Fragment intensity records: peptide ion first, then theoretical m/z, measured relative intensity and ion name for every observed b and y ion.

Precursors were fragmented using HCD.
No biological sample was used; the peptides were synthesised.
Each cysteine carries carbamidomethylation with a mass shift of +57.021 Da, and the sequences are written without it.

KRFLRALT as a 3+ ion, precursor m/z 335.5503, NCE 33
120.066;100 <y1>|143.105;1 <b2²⁺>|216.640;1 <b3²⁺>|233.150;1 <y2>|273.182;1 <b4²⁺>|285.203;1 <b2>|287.190;7 <y5²⁺>|304.187;1 <y3>
351.232;55 <b5²⁺>|386.751;33 <b6²⁺>|432.272;2 <b3>|438.774;19 <y7²⁺>|443.293;7 <b7²⁺>|460.288;12 <y4>|545.356;6 <b4>|720.440;3 <y6>
772.494;1 <b6>

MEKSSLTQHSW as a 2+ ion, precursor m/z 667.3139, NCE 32
205.097;100 <y1>|261.090;33 <b2>|292.129;68 <y2>|429.188;57 <y3>|476.217;34 <b4>|521.753;25 <b9²⁺>|537.272;36 <y9²⁺>|557.247;19 <y4>
565.269;41 <b10²⁺>|858.410;19 <y7>|945.442;70 <y8>|1042.499;40 <b9>|1073.537;33 <y9>

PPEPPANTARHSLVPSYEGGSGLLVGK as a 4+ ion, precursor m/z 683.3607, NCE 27
147.113;3 <y1>|204.134;11 <y2>|303.203;7 <y3>|324.155;3 <b3>|416.287;4 <y4>|419.211;4 <b12³⁺>|421.208;1 <b4>|456.905;6 <b13³⁺>
458.759;1 <y10²⁺>|489.928;8 <b14³⁺>|516.267;1 <b10²⁺>|522.279;2 <b15³⁺>|529.371;1 <y5>|540.290;4 <y11²⁺>|551.290;7 <b16³⁺>|584.797;1 <b11²⁺>
586.392;6 <y6>|605.644;2 <b17³⁺>|628.313;5 <b12²⁺>|632.333;32 <y13²⁺>|648.659;11 <b18³⁺>|673.424;4 <y7>|681.867;2 <y14²⁺>|684.855;23 <b13²⁺>
686.673;2 <b20³⁺>|703.341;1 <b7>|715.684;1 <b21³⁺>|730.446;8 <y8>|734.389;100 <b14²⁺>|772.385;2 <b23³⁺>|787.467;34 <y9>|810.080;1 <b24³⁺>
826.431;15 <b16²⁺>|875.426;1 <b9>|907.963;8 <b17²⁺>|916.510;12 <y10>|972.484;3 <b18²⁺>|1079.573;4 <y11>|1166.605;3 <y12>|1263.658;4 <y13>

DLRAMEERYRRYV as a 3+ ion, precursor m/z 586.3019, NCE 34
118.086;15 <y1>|229.118;19 <b2>|281.150;3 <y2>|378.711;2 <y5²⁺>|385.219;6 <b3>|437.251;5 <y3>|456.257;2 <b4>|456.762;34 <y6²⁺>
501.245;16 <b8²⁺>|521.283;53 <y7²⁺>|587.297;100 <b5>|593.352;2 <y4>|660.828;2 <b10²⁺>|686.843;12 <y10²⁺>|716.340;24 <b6>|756.415;5 <y5>
845.382;6 <b7>

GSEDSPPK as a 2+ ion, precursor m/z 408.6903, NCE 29
145.061;36 <b2>|147.113;40 <y1>|244.166;45 <y2>|341.218;100 <y3>|380.180;13 <y7²⁺>|428.250;59 <y4>|543.277;60 <y5>|672.320;66 <y6>

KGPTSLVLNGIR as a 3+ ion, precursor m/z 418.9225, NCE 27
175.119;25 <y1>|286.679;2 <y5²⁺>|288.203;4 <y2>|292.674;2 <b6²⁺>|342.208;2 <b7²⁺>|345.224;39 <y3>|384.224;2 <b4>|459.267;51 <y4>
471.256;20 <b5>|572.352;43 <y5>|584.340;100 <b6>|671.420;9 <y6>|683.409;76 <b7>|796.493;5 <b8>

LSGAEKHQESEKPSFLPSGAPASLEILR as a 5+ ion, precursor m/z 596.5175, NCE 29
175.119;17 <y1>|201.123;18 <b2>|258.145;1 <b3>|265.668;1 <y4²⁺>|288.203;15 <y2>|322.211;8 <y5²⁺>|329.182;1 <b4>|365.727;4 <y6²⁺>
401.287;43 <y3>|426.222;3 <b8²⁺>|449.771;99 <y8²⁺>|458.225;2 <b5>|485.290;1 <y9²⁺>|490.743;4 <b9²⁺>|530.330;100 <y4>|534.259;2 <b10²⁺>
552.606;3 <b15³⁺>|586.320;3 <b6>|590.300;14 <b16³⁺>|598.781;2 <b11²⁺>|605.843;3 <y12²⁺>|622.651;4 <b17³⁺>|643.414;32 <y5>|651.662;6 <b18³⁺>
662.828;3 <b12²⁺>|670.669;35 <b19³⁺>|694.348;53 <b20³⁺>|723.378;2 <b7>|726.699;4 <b21³⁺>|730.446;65 <y6>|750.378;4 <b22³⁺>|779.389;2 <b23³⁺>
801.483;28 <y7>|828.405;6 <b15²⁺>|884.947;29 <b16²⁺>|898.536;17 <y8>|976.989;2 <b18²⁺>|980.480;1 <b9>|1005.500;11 <b19²⁺>|1041.019;33 <b20²⁺>
1196.554;3 <b11>

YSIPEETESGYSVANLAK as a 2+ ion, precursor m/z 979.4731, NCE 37
147.113;31 <y1>|218.150;69 <y2>|251.103;85 <b2>|331.234;40 <y3>|445.277;62 <y4>|516.314;100 <y5>|615.382;27 <y6>|702.414;72 <y7>
797.883;6 <y15²⁺>|922.499;50 <y9>|1009.531;79 <y10>|1138.574;37 <y11>|1239.622;44 <y12>|1368.664;30 <y13>|1497.707;17 <y14>|1594.760;29 <y15>

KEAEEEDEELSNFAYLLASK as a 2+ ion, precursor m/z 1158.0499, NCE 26
147.113;14 <y1>|234.145;58 <y2>|305.182;69 <y3>|418.266;75 <y4>|531.350;31 <y5>|694.413;25 <y6>|716.310;53 <b6>|765.451;20 <y7>
775.828;20 <b13²⁺>|811.347;23 <b14²⁺>|831.337;72 <b7>|892.878;50 <b15²⁺>|912.519;22 <y8>|949.421;20 <b16²⁺>|1005.963;19 <b17²⁺>|1089.422;29 <b9>
1094.002;20 <y19²⁺>|1113.594;100 <y10>|1202.506;72 <b10>|1226.678;46 <y11>|1289.538;28 <b11>|1355.721;24 <y12>|1550.649;19 <b13>|1599.790;31 <y14>
1784.750;26 <b15>|1897.834;27 <b16>

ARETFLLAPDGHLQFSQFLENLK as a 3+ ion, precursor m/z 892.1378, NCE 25
147.113;1 <y1>|260.197;1 <y2>|374.240;1 <y3>|503.282;1 <y4>|616.366;1 <y5>|654.838;2 <b12²⁺>|711.380;1 <b13²⁺>|718.388;1 <b6>
763.435;1 <y6>|775.410;1 <b14²⁺>|780.912;1 <y13²⁺>|831.472;1 <b7>|848.944;1 <b15²⁺>|886.952;1 <y15²⁺>|892.460;100 <b16²⁺>|902.509;1 <b8>
922.471;1 <y16²⁺>|978.525;1 <y8>|1030.023;1 <b18²⁺>|1086.565;1 <b19²⁺>|1114.589;1 <b10>|1125.594;1 <y9>|1171.611;1 <b11>|1253.652;1 <y10>
1366.737;1 <y11>

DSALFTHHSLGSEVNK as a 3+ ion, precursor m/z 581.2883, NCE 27
147.113;30 <y1>|203.066;17 <b2>|261.156;13 <y2>|274.103;25 <b3>|387.187;8 <b4>|485.751;8 <y9²⁺>|498.730;6 <b9²⁺>|554.281;16 <y10²⁺>
604.805;22 <y11²⁺>|633.320;17 <y6>|678.339;100 <y12²⁺>|734.881;57 <y13²⁺>|741.355;11 <b14²⁺>|746.404;10 <y7>|770.399;52 <y14²⁺>

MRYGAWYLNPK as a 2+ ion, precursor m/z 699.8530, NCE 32
147.113;18 <y1>|244.166;100 <y2>|288.149;6 <b2>|358.208;17 <y3>|383.179;2 <b6²⁺>|451.212;3 <b3>|464.710;5 <b7²⁺>|471.293;3 <y4>
508.234;1 <b4>|521.252;2 <b8²⁺>|578.274;2 <b9²⁺>|579.271;5 <b5>|634.356;3 <y5>|765.350;21 <b6>|820.435;2 <y6>|891.472;1 <y7>
928.413;34 <b7>|948.494;2 <y8>|1041.497;32 <b8>|1111.557;8 <y9>|1155.540;80 <b9>

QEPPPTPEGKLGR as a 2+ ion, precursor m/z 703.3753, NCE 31
175.119;2 <y1>|258.108;6 <b2>|355.161;3 <b3>|378.722;3 <y7²⁺>|429.246;1 <y8²⁺>|477.772;6 <y9²⁺>|526.298;38 <y10²⁺>|530.341;2 <y5>
574.825;100 <y11²⁺>|587.809;3 <b11²⁺>|756.436;10 <y7>|954.537;14 <y9>|1051.589;12 <y10>|1148.642;14 <y11>